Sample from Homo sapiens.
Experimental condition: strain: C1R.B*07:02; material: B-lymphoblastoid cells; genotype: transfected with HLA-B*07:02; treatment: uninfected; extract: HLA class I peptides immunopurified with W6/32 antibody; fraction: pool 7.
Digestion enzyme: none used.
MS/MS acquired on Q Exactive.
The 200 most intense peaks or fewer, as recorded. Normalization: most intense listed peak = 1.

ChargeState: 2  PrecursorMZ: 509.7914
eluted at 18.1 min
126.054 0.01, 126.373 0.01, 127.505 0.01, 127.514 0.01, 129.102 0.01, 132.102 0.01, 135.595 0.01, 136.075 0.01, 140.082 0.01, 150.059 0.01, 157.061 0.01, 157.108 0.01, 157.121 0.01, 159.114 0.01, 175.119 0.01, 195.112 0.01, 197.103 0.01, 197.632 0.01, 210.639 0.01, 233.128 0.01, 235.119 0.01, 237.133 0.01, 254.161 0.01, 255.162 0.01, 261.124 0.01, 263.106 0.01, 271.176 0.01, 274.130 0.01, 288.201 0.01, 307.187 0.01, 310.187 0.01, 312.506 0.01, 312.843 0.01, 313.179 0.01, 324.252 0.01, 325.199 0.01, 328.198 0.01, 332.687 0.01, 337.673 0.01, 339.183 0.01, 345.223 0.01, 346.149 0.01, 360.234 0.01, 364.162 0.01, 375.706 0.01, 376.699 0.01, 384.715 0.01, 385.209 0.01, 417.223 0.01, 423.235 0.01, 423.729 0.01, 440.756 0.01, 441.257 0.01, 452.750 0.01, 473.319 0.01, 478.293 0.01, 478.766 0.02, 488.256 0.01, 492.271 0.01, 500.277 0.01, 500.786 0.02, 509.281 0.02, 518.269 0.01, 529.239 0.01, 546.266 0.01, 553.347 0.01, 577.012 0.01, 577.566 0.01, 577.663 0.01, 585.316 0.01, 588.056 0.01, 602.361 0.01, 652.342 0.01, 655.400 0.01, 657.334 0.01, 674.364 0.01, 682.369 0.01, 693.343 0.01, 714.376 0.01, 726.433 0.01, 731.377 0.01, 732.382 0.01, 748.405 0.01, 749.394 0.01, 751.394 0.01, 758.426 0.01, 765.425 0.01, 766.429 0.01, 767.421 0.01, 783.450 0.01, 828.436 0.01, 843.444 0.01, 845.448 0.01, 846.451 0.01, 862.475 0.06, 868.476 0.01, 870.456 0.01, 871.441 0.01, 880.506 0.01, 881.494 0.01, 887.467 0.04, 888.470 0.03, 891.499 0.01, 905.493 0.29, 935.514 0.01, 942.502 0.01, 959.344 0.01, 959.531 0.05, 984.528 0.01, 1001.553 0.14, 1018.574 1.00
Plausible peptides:
1. RPYEKGRL	0.90
PTMs: none
Chemical formula: C45H75N15O12
Calculated monoisotopic mass: 1017.5720 Da
Precursor mass error: -3.6 ppm
Backbone bonds with an ion: 7 of 7
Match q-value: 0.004
From protein: DnaJ homolog subfamily A member 1 (DNAJA1, P31689)
Organism: Homo sapiens
Measured neutral mass: 1017.568 Da
Ions assigned: 132.102 [y1]; 136.075 [immonium Y]; 237.133 [b2-NH3]; 254.161 [b2]; 255.162 [b2 M+1]; 271.176 [y2-NH3]; 288.201 [y2]; 328.198 [y3-NH3]; 345.223 [y3]; 417.223 [b3]; 423.235 [y7-NH3 2+]; 473.319 [y4]; 500.786 [p-H2O 2+]; 518.269 [a4]; 529.239 [b4-NH3]; 546.266 [b4]; 602.361 [y5]; 657.334 [b5-NH3]; 674.364 [b5]; 731.377 [b6]; 732.382 [b6 M+1]; 748.405 [y6-NH3]; 765.425 [y6]; 766.429 [y6 M+1]; 845.448 [y7-NH3]; 846.451 [y7-NH3 M+1]; 862.475 [y7]; 870.456 [b7-NH3]; 887.467 [b7]; 888.470 [b7 M+1]; 1018.574 [p]